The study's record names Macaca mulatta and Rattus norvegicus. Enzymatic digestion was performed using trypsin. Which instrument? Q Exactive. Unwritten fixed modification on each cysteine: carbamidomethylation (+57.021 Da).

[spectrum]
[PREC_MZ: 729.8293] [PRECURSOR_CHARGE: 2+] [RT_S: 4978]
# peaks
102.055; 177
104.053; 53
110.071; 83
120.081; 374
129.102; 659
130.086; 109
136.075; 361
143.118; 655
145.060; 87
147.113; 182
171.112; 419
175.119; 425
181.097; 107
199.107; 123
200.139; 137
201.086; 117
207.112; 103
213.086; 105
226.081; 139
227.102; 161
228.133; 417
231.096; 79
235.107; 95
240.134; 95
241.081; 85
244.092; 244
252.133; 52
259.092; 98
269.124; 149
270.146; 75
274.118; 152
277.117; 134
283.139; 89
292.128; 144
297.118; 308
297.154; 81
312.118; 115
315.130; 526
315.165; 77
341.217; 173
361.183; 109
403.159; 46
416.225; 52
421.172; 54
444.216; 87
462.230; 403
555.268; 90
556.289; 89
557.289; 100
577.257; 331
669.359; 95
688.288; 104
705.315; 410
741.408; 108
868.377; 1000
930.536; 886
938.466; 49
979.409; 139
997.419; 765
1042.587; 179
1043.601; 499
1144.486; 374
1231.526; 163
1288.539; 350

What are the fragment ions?
Imm-E (102.06), Imm-F (120.08), Imm-Y (136.08), a2 (143.12), int. GS (145.06), b2 (171.11), y1 (175.12), a3 (200.14), int. SF-CO (207.11), b3 (228.13), int. SF (235.11), int. QD (244.09), int. FE (277.12), int. YQ (292.13), b4-H2O (297.15), b4 (315.17), y3 (361.18), int. EYQ-H2O (403.16), int. EYQ (421.17), y4-H2O (444.22), b5 (462.23), y5 (577.26), y6-NH3 (688.29), y6 (705.32), y7 (868.38), b9-H2O (979.41), b9 (997.42), y9 (1144.49), y10 (1231.53), y11 (1288.54)

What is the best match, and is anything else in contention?
GLGSFEYQDTADR, secure

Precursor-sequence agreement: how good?
The deviation from the calculated m/z of 729.8284 is +1.2 ppm.

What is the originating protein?
Zinc finger piccolo-type domain-containing protein (EGK_11633, G7MIM0, Macaca mulatta), residues 1237 to 1249 (other genes whose proteins hold it: 1).

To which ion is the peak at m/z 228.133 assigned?
That's b3 at m/z 228.133, in other words the first 3 residues (GLG), charge 1+.

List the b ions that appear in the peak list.
b2, b3, b4, b5 and b9.